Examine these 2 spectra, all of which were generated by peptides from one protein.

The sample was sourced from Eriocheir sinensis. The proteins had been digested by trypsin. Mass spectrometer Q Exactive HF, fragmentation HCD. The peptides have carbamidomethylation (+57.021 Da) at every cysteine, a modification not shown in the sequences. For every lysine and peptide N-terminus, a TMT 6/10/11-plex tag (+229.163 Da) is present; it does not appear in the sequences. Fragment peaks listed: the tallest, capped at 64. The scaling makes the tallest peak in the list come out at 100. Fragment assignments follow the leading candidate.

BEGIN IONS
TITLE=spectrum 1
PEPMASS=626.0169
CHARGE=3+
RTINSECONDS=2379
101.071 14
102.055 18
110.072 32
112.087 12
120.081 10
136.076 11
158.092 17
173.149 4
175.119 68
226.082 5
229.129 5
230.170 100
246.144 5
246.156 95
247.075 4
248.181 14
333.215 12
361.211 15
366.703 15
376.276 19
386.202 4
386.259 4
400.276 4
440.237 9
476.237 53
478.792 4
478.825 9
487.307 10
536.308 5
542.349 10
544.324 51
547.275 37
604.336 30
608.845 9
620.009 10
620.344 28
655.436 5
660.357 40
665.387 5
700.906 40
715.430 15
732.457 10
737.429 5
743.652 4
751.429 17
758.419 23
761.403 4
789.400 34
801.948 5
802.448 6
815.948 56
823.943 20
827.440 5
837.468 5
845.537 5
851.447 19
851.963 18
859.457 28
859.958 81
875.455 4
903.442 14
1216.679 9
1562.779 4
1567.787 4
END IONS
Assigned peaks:
mz,ion
101.071,imm(Q)
102.055,imm(E)
112.087,imm(R-NH3)
158.092,y1-NH3
175.119,y1
229.129,y2-NH3
230.170,cleaved tag
246.156,y2
333.215,a1
361.211,b1
476.237,b2
478.792,y6-NH3 2+
487.307,y6 2+
544.324,y7 2+
547.275,b3
608.845,y8 2+
620.009,p-H2O 3+
620.344,p-NH3 3+
660.357,b4
665.387,y9 2+
700.906,y10 2+
715.430,y4-NH3
732.457,y4
751.429,b9 2+
758.419,y11 2+
761.403,a5
789.400,b5
815.948,b10 2+
845.537,y5
903.442,b6
1216.679,y8
Rank 1: MDALENQLKEAR
Estimated probability: 99%

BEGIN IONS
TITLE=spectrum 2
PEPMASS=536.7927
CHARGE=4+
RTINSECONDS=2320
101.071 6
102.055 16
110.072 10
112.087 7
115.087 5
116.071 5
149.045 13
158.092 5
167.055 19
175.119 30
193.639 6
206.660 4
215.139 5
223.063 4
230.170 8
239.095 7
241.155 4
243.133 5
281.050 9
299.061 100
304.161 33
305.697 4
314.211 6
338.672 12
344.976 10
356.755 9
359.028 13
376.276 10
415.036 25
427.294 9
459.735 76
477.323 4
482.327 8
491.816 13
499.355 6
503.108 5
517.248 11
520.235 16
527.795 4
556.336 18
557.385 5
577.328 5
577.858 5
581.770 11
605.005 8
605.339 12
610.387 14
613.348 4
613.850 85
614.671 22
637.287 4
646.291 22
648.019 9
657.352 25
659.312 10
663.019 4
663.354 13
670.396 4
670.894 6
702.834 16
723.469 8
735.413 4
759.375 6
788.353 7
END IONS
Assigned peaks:
mz,ion
101.071,imm(Q)
102.055,imm(E)
112.087,imm(R-NH3)
158.092,y1-NH3
175.119,y1
193.639,b1 2+
215.139,int LE-CO
230.170,cleaved tag
243.133,int LE
304.161,y2
305.697,b3-NH3 2+
314.211,b3 2+
338.672,y5 2+
427.294,b5 2+
459.735,y7 2+
482.327,b2-NH3
491.816,b6 2+
499.355,b2
517.248,y8 2+
520.235,y4
556.336,b7 2+
581.770,y9 2+
605.339,b8-NH3 2+
610.387,b3-NH3
613.850,b8 2+
637.287,y10-H2O 2+
646.291,y10 2+
657.352,b14 3+
659.312,y5-NH3
670.396,b9 2+
670.894,b9 2+ iso1
702.834,y11 2+
723.469,b4-NH3
759.375,y12 2+
788.353,y6-NH3
Rank 1: RIQLLEEDLERSEER
Estimated probability: 99%

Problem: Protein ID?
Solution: Tropomyosin (A4URH3).

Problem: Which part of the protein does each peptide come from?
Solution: RIQLLEEDLERSEER (91-105), MDALENQLKEAR (141-152).

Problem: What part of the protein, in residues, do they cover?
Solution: Coverage 10% (27/284 residues).